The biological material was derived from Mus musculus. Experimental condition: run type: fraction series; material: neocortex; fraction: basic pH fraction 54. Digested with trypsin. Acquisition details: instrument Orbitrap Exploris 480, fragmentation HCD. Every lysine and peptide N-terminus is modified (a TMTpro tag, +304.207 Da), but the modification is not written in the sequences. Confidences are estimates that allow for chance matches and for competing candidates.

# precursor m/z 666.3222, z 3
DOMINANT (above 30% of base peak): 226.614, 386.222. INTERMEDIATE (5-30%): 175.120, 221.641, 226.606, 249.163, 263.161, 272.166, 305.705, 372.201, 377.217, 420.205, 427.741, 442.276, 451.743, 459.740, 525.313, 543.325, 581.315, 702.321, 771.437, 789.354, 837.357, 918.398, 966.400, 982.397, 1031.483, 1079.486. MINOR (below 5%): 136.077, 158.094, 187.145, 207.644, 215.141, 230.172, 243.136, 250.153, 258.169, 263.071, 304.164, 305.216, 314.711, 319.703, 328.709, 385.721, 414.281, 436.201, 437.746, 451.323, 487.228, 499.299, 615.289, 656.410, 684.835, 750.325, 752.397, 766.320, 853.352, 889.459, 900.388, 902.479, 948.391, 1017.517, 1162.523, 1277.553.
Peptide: HTLDM[+15.9949]LESSQDNMR - 98%
Modifications: oxidation on M5
Monoisotopic mass: 1995.9315 Da
Mass error: +6.7 ppm
Intensity explained: 62%
Cleavages seen: 10 of 13
Protein's organism: Mus musculus
Order taken from the database: S9-D11, N12-M13
Matched peaks: 175.120 is y1; 420.205 is y3; 750.325 is y6; 837.357 is y7; 966.400 is y8; 1079.486 is y9; 442.276 is b1; 221.641 is b1++; 543.325 is b2; 272.166 is b2++; 656.410 is b3; 328.709 is b3++; 771.437 is b4; 386.222 is b4++; 459.740 is b5++; 158.094 is y1-NH3; 948.391 is y8-H2O; 1162.523 is y10-CH4SO; 1277.553 is y11-CH4SO; 525.313 is b2-H2O; 263.161 is b2-H2O++; 319.703 is b3-H2O++; 377.217 is b4-H2O++; 414.281 is a1; 187.145 is internal TL-CO; 215.141 is internal TL; 243.136 is internal LE; 263.071 is internal DM[+15.9949]; 305.216 is tag ion